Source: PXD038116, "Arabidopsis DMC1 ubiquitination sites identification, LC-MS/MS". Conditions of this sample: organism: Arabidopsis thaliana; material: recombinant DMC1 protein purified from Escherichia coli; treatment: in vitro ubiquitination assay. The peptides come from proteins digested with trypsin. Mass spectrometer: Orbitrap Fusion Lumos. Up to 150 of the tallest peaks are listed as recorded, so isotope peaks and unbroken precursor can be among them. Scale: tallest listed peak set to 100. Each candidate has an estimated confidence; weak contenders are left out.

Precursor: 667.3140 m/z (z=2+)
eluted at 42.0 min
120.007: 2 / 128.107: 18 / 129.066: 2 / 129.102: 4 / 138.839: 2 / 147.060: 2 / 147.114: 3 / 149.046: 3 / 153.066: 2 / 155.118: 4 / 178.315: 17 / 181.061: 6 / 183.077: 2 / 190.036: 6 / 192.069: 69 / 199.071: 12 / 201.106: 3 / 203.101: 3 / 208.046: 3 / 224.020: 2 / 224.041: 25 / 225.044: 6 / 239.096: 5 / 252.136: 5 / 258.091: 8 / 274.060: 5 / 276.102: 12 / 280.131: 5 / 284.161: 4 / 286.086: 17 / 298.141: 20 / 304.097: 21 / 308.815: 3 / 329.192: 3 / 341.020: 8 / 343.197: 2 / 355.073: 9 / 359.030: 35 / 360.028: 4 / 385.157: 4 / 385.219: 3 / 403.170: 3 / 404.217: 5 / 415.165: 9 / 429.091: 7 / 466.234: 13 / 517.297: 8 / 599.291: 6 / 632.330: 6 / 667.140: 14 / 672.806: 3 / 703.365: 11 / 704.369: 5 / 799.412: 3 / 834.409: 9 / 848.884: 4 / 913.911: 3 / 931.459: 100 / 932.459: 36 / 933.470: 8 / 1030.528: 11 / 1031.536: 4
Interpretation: EC[+71.0371]VPMADLAGEK, 99%
Theoretical neutral mass: 1332.6054 Da; Precursor mass error: +6.0 ppm; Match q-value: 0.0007; Measured neutral mass: 1332.613 Da
Peak assignments: 129.102 is y(1)-H2O | 147.114 is y(1) | 276.102 is a(2) | 286.086 is b(2)-H2O | 304.097 is b(2) | 385.157 is b(3)-H2O | 403.170 is b(3) | 404.217 is y(4) | 415.165 is PMAD internal | 466.234 is y(9)++ | 517.297 is y(5) | 599.291 is PMADLA internal | 632.330 is y(6) | 703.365 is y(7) | 704.369 is y(7) M+1 | 834.409 is y(8) | 931.459 is y(9) | 932.459 is y(9) M+1 | 933.470 is y(9) M+2 | 1030.528 is y(10) | 1031.536 is y(10) M+1